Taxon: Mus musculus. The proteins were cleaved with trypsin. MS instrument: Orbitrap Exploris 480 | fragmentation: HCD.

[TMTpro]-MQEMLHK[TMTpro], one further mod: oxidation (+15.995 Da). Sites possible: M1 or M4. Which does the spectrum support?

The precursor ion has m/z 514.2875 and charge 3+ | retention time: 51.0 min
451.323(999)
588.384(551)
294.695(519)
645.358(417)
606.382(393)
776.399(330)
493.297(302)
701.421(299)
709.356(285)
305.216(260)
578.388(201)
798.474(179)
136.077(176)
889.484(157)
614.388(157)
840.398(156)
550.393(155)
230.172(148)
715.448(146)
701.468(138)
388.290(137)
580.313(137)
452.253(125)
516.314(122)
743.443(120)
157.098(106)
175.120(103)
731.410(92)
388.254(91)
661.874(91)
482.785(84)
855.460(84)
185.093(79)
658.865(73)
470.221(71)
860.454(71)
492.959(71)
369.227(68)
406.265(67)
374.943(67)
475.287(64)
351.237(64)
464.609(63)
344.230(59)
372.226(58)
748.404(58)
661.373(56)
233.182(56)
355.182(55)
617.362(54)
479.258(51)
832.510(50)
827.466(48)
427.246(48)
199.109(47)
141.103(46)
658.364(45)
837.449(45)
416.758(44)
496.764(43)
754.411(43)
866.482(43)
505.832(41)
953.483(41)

b1 at 452.253, b2 at 580.313 and b3 at 709.356 can be explained by M1 but not by M4. Site assignment: M1 ([TMTpro]-M[Oxidation]QEMLHK[TMTpro]).

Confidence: probable, 90%
What each peak is: y1 at 451.323; y2 at 588.384; y2^2+ at 294.695; b3-64 at 645.358; b4-64 at 776.399; b3 at 709.356; cleaved tag at 305.216; b5-64 at 889.484; b4 at 840.398; y3 at 701.468; b2 at 580.313; b1 at 452.253; b2-64 at 516.314; precursor-64^3+ at 492.959; y3^2+ at 351.237; y4 at 832.510; y4^2+ at 416.758; b5 at 953.483